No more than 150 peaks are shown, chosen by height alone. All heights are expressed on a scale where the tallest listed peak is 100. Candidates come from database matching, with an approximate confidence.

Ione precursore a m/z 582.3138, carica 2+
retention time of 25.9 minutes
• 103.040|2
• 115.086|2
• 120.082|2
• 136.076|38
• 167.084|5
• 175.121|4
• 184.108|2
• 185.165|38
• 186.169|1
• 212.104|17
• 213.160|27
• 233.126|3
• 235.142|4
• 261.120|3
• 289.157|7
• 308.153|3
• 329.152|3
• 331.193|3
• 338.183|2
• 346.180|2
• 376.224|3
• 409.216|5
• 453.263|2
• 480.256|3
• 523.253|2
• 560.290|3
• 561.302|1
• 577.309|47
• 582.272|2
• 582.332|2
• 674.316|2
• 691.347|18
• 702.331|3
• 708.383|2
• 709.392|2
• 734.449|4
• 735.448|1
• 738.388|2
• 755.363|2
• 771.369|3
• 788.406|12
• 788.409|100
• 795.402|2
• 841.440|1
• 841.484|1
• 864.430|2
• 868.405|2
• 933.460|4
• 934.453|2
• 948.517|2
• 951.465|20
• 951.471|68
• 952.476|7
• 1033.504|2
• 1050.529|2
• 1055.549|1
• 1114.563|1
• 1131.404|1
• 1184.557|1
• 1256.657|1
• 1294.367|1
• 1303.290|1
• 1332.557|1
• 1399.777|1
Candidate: LVYPNPAAYR
How sure: 0.99
Calculated mass: 1162.6135 Da
Error: -0.4 ppm
Intensity explained: 61%
Backbone bonds with an ion: 9 of 9
Protein's organism: Cicer arietinum
Measured neutral mass: 1162.613 Da
Residues whose order the peaks leave open: none
Ions assigned: 175.121 is y1+ | 338.183 is y2+ | 409.216 is y3+ | 480.256 is y4+ | 577.309 is y5+ | 289.157 is y5++ | 691.347 is y6+ | 346.180 is y6++ | 788.406 is y7+ | 951.471 is y8+ | 1050.529 is y9+ | 213.160 is b2+ | 376.224 is b3+ | 560.290 is y5-NH3+ | 771.369 is y7-NH3+ | 1033.504 is y9-NH3+ | 738.388 is b7-NH3+ | 185.165 is a2+ | 184.108 is int. PN-CO | 212.104 is int. PN | 136.076 is imm Y | 186.169 is a2+ 13C | 952.476 is y8+ 13C

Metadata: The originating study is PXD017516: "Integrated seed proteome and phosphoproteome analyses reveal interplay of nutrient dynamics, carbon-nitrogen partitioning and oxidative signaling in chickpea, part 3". In terms of species, the sample is from Cicer arietinum. Phosphoproteome study of chickpea seeds across three sequential developmental phases (nutrient synthesis, accumulation and utilization), spanning the photoheterotrophic developing seed to mature and germinating seeds. TiO2-enriched phosphopeptides from each phase were analysed in triplicate. Peptides were generated by digestion with trypsin. Which instrument? TripleTOF 6600.